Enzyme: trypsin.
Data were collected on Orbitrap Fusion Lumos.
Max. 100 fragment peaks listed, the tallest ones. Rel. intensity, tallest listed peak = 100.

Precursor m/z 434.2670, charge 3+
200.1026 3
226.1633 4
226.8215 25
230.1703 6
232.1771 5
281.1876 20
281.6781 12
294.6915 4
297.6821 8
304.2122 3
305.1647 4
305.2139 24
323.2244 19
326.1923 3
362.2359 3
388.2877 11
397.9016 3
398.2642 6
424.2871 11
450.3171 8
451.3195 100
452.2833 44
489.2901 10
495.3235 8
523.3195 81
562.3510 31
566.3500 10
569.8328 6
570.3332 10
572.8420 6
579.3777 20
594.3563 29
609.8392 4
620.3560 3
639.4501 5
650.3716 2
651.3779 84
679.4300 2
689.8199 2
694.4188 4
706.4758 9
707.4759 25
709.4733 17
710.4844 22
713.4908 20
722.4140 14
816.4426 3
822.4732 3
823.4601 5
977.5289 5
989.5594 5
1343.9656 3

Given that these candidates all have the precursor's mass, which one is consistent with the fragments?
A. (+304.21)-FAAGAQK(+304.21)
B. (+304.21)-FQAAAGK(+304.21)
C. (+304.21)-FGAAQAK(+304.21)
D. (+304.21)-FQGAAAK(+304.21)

A; (+304.21)-FAAGAQK(+304.21).

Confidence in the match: 0.99
Fragment assignments: 200.1026 -> int AQ | 226.1633 -> y1^2+ | 281.6781 -> y2-NH3^2+ | 305.2139 -> cleaved tag | 424.2871 -> a1 | 451.3195 -> y1 | 452.2833 -> b1 | 495.3235 -> a2 | 523.3195 -> b2 | 562.3510 -> y2-NH3 | 579.3777 -> y2 | 594.3563 -> b3 | 651.3779 -> b4 | 694.4188 -> a5 | 722.4140 -> b5